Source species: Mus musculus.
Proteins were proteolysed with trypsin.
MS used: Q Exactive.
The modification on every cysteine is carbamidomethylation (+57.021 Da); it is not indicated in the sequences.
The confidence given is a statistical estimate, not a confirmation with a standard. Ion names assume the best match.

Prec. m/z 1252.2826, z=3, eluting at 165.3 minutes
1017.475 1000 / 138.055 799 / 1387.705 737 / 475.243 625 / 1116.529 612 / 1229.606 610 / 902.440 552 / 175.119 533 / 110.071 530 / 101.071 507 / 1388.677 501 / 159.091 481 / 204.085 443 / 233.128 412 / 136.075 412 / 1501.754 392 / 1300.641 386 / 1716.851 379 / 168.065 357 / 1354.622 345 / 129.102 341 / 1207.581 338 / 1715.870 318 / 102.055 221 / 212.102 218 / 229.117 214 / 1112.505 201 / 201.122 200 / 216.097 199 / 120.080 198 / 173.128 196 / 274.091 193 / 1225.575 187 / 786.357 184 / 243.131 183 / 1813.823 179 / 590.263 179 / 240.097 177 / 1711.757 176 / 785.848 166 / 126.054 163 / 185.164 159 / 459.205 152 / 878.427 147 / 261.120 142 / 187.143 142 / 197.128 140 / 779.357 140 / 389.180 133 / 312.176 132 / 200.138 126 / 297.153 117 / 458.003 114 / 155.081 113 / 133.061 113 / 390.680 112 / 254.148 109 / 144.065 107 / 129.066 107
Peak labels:
  101.071 imm. Q
  102.055 a1
  110.071 imm. H
  136.075 imm. Y
  175.119 y1
  201.122 a2
  216.097 int SQ
  229.117 b2
  243.131 int LE
  312.176 y2
  459.205 int LETD
  475.243 y3
  590.263 y4
  785.848 b14²⁺
  902.440 y7
  1017.475 y8
  1112.505 b10
  1116.529 y9
  1207.581 b11-H2O
  1225.575 b11
  1229.606 y10
  1300.641 y11
  1354.622 b12
  1387.705 y12
  1715.870 y15
Peptide matches: {"EVAETSMHNLLETDIEQVSQLSALVDAQLDYHR": "confident"}
Formula: C160H256N44O58S; Calculated monoisotopic mass: 3753.8156 Da; Precursor mass error: +2.8 ppm; Cleavages seen: 16 of 32; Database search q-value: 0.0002; Protein: Endophilin-A2 (Sh3gl1, Q62419); Protein positions: 195-227; Species: Mus musculus; Observed mass: 3753.826 Da; Order not shown by the fragments: E1-V2, A3-L10, T13-D14, I15-V18, S19-L21, A27-L29